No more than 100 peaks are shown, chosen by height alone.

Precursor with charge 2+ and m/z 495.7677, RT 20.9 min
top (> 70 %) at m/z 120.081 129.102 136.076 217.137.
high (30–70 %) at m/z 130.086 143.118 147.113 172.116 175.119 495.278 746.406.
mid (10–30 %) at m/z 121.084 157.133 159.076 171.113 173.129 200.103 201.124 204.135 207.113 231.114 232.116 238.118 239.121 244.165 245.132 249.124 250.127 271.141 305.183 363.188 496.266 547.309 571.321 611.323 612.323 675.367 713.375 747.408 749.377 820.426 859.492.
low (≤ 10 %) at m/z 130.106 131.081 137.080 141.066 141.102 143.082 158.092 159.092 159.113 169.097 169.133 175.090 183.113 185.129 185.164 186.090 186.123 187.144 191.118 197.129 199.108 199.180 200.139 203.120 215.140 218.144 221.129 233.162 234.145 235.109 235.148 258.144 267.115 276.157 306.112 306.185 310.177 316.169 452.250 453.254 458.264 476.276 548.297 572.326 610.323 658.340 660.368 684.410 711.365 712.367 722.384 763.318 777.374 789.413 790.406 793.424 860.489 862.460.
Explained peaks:
y1-H2O	129.102
y1-NH3	130.086
y1-H2O isotope	130.106
y1	147.113
a2	217.137
b2	245.132
y2-H2O	258.144
int(AQA)	271.141
y2	276.157
b3	316.169
y3	363.188
y4-H2O	458.264
y4	476.276
y5	547.309
b6-NH3	611.323
y6-NH3	658.340
y6	675.367
y7	746.406
y7 isotope	747.408
y8	859.492
y8 isotope	860.489
Possible peptides:
* MLAQALSEK: 0.99
Modifications: none | Backbone bonds with an ion: 8 of 8 | Precursor neutral mass: 989.521 Da | Order not shown by the fragments: none
Apparently also in the isolation window: EFTGTFTGK [z=2] - y2 204.135, y3 305.183, y4 452.250, y6 610.323, y7 711.365

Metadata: The sample was digested using trypsin. The mass spectrometer used was Q Exactive HF, with HCD as the fragmentation method.